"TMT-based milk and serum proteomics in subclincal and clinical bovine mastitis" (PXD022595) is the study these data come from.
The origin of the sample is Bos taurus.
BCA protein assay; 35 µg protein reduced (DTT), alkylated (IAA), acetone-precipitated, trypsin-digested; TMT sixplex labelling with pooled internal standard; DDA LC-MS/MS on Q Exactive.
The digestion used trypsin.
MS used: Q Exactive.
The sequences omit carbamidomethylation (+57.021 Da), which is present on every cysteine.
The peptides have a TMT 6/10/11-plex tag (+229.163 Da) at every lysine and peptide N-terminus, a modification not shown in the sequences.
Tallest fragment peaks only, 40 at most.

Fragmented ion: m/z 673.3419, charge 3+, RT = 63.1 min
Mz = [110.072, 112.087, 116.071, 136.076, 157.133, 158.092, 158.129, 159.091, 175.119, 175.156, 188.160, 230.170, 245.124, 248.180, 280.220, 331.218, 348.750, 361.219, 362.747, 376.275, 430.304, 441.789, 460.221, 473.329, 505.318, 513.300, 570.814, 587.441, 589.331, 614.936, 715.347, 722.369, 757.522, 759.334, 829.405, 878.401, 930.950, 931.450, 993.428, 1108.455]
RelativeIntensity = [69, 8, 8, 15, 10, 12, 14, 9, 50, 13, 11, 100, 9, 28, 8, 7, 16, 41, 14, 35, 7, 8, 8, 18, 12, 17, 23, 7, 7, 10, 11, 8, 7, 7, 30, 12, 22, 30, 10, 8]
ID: KHWDDCELN[+0.9840]VSR (confidence 0.99)
Mods: deamidation on N9; Molecular formula: C81[13C]8H138N22[15N]2O27S; Precursor error: -2.7 ppm; Explained intensity: 58%; Backbone bonds with an ion: 7 of 11; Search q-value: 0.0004; Neutral mass: 2017.004 Da; Residues whose order the peaks leave open: K1-H2, C6-E7, L8-N9, V10-S11
Assignments: tag ion (230.17); immonium H (110.07); y1+ (175.12); y3+ (361.22); b9++ (829.41); b5++ (570.81); b4++ (513.30); b2++ (362.75); y7+ (878.40); y1-NH3+ (158.09); b7++ (715.35); y8+ (993.43); y2-NH3+ (245.12); immonium W (159.09); y9+ (1108.46); immonium R-NH3 (112.09); y5+ (589.33)